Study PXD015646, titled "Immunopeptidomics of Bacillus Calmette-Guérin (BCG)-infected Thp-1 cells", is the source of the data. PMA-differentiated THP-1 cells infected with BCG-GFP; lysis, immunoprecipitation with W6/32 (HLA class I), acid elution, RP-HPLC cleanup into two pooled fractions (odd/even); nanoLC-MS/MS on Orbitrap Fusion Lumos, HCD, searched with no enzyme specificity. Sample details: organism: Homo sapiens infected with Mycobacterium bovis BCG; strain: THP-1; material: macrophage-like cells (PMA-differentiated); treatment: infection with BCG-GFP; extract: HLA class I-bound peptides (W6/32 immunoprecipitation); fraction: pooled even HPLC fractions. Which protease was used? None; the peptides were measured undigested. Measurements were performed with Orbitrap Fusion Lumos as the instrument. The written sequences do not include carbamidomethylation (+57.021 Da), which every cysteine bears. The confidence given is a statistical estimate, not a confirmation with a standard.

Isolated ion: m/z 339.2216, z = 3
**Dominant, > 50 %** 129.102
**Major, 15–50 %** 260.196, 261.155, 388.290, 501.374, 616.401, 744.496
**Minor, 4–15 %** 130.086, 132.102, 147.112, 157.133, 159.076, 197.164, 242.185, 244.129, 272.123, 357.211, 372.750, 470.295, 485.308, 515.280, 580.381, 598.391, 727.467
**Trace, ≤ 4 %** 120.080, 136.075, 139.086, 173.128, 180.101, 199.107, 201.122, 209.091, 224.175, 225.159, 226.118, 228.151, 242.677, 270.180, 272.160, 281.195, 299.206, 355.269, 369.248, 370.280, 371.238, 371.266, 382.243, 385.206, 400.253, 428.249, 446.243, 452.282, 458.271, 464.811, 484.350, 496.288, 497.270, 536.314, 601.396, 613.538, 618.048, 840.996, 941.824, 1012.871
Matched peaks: y1 (147.112), y2 (260.196), y3 (388.290), y4 (501.374), y5 (616.401), y6 (744.496), y6++ (372.750), y8++ (464.811), b2 (159.076), b3 (272.160), b4 (400.253), b5 (515.280), y1-H2O (129.102), y1-NH3 (130.086), y2-H2O (242.185), y3-H2O (370.280), y3-NH3 (371.266), y4-NH3 (484.350), y4-NH3++ (242.677), y5-H2O (598.391), y6-NH3 (727.467), b4-H2O (382.243), b5-H2O (497.270), int LKI (355.269), int LKD (357.211), int ALKD (428.249), int LKDL (470.295), int KDLK (485.308)
Peptide: SALKDLKIK - confident
Calculated mass: 1014.6437 Da; Backbone bonds with an ion: 8 of 8; From protein: Actin-related protein 2/3 complex subunit 1B (ARPC1B, O15143); Measured neutral mass: 1014.643 Da; Order not shown by the fragments: none